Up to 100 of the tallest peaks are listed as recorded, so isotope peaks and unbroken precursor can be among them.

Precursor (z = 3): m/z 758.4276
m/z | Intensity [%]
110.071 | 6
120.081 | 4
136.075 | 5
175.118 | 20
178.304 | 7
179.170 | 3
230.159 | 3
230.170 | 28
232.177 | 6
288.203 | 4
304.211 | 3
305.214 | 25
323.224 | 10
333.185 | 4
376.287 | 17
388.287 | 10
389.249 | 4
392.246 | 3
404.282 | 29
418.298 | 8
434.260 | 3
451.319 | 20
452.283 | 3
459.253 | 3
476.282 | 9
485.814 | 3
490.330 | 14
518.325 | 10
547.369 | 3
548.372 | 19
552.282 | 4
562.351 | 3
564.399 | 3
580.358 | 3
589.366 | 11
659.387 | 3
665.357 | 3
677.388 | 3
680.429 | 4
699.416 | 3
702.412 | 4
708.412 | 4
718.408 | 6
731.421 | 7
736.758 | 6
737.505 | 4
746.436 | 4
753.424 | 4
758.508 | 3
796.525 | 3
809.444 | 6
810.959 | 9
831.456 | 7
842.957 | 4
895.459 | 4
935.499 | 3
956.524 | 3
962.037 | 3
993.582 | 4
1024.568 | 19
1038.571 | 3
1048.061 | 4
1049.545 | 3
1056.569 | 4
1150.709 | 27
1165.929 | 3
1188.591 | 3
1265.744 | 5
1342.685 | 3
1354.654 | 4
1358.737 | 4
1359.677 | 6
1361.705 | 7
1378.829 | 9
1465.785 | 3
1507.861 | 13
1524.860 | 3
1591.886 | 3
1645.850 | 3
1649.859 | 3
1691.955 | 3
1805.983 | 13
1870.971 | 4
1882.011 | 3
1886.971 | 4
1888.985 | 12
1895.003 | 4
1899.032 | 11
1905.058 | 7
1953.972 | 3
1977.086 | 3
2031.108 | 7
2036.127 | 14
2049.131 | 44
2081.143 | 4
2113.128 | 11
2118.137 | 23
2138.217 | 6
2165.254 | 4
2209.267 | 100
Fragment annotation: 175.12 y1 +R | 288.20 y2 +L | 389.25 y3 +T | 476.28 y4 +S | 589.37 y5 +I | 718.41 y6 +E | 1150.71 y7 +K[TMTpro] | 1265.74 y8 +D | 1378.83 y9 +L | 1507.86 y10 +E | 935.50 y13^2 +NM[Oxidation]T | 404.28 b1 +[TMTpro]-V | 518.33 b2 +N | 665.36 b3 +M[Oxidation] | 842.96 b9^2 | 459.25 y4-17 | 1591.89 y11-17 | 1691.96 y12-64 | 1805.98 y13-64 | 702.41 b4-64 | 831.46 b5-64 | 2081.14 b13-18 | 376.29 a1 | 490.33 a2 | 305.21 intact tag
Rank 1: [TMTpro]-VNM[Oxidation]TELDK[TMTpro]EISTLR (very strong, 99%)
Mods: a TMTpro tag on the N-terminus, oxidation on M3 and a TMTpro tag on K8; Precursor error: +0.7 ppm; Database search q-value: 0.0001; Protein match: Disheveled-associated activator of morphogenesis 1 (Daam1, Q8BPM0); Taxon: Mus musculus

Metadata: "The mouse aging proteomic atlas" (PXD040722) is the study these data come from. Sample organism: Mus musculus. The protease used was trypsin. Mass spectrometer used: Orbitrap Fusion Lumos.